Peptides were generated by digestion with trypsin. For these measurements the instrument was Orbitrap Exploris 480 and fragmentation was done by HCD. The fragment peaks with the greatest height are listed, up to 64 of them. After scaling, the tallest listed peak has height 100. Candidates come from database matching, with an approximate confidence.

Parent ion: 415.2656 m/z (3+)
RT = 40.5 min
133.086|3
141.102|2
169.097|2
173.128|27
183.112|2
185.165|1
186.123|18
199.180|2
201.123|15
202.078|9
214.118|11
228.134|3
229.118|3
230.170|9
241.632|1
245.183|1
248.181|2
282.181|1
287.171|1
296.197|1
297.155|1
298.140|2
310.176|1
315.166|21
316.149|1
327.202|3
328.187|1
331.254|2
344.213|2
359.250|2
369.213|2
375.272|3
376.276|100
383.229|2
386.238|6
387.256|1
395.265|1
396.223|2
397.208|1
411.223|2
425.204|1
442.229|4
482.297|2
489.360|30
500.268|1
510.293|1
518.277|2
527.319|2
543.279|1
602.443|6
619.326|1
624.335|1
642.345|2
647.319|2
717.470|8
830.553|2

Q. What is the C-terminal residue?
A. It is lysine (K).

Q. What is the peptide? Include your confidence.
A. SLNVIDLIK[+229.1629] - secure, 99%

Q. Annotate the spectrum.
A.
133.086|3 none
141.102|2 none
169.097|2 none
173.128|27 a2
183.112|2 b2-H2O
185.165|1 none
186.123|18 internal NV-CO
199.180|2 none
201.123|15 b2
202.078|9 none
214.118|11 internal NV
228.134|3 internal LN
229.118|3 internal ID
230.170|9 intact tag
241.632|1 none
245.183|1 y2 2+
248.181|2 none
282.181|1 none
287.171|1 a3
296.197|1 none
297.155|1 b3-H2O
298.140|2 b3-NH3
310.176|1 none
315.166|21 b3
316.149|1 none
327.202|3 internal LNV
328.187|1 internal VID
331.254|2 none
344.213|2 none
359.250|2 y1-NH3
369.213|2 none
375.272|3 none
376.276|100 y1
383.229|2 none
386.238|6 none
387.256|1 none
395.265|1 none
396.223|2 b4-H2O
397.208|1 b4-NH3
411.223|2 none
425.204|1 none
442.229|4 internal NVID
482.297|2 none
489.360|30 y2
500.268|1 none
510.293|1 b5-NH3
518.277|2 none
527.319|2 b5
543.279|1 none
602.443|6 y3
619.326|1 none
624.335|1 b6-H2O
642.345|2 b6
647.319|2 none
717.470|8 y4
830.553|2 y5

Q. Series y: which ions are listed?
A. y1, y2, y3, y4 and y5.